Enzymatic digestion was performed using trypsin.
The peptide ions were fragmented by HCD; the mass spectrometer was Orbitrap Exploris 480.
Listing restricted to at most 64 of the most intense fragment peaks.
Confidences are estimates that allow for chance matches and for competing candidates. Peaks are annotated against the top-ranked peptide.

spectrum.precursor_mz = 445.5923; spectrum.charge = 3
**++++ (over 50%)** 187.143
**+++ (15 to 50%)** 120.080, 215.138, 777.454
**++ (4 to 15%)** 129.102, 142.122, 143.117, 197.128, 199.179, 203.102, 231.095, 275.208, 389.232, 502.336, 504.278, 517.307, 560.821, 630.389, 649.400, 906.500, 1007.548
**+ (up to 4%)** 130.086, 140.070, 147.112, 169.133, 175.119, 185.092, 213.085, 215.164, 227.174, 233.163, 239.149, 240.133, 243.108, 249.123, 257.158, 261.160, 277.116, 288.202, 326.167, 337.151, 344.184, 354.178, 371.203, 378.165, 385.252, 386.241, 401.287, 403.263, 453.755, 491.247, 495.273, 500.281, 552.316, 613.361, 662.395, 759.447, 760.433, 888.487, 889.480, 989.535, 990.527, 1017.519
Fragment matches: 147.112: y1+ +K, 275.208: y2+ +K, 403.263: y3+ +Q, 517.307: y4+ +N, 630.389: y5+ +L, 777.454: y6+ +F, 389.232: y6++, 906.500: y7+ +E, 453.755: y7++, 1007.548: y8+ +T, 504.278: y8++, 560.821: y9++ +I, 215.138: b2+ +TL, 129.102: y1-H2O+, 130.086: y1-NH3+, 385.252: y3-H2O+, 386.241: y3-NH3+, 500.281: y4-NH3+, 613.361: y5-NH3+, 760.433: y6-NH3+, 888.487: y7-H2O+, 889.480: y7-NH3+, 989.535: y8-H2O+, 990.527: y8-NH3+, 495.273: y8-H2O++, 197.128: b2-H2O+, 187.143: a2+, 199.179: internal LI-CO, 203.102: internal TE-CO, 213.085: internal TE-H2O, 227.174: internal LI, 231.095: internal TE, 233.163: internal FL-CO, 243.108: internal NQ, 249.123: internal EF-CO, 257.158: internal QK, 261.160: internal FL, 277.116: internal EF, 371.203: internal NQK, 378.165: internal TEF, 491.247: internal ITEF, 120.080: immonium F
Proposed sequence: TLITEFLNQKK 99%
PTMs: none
Monoisotopic mass: 1333.7606 Da
Matched intensity: 85%
Bonds covered: 9 of 10
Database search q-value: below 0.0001
Measured neutral mass: 1333.755 Da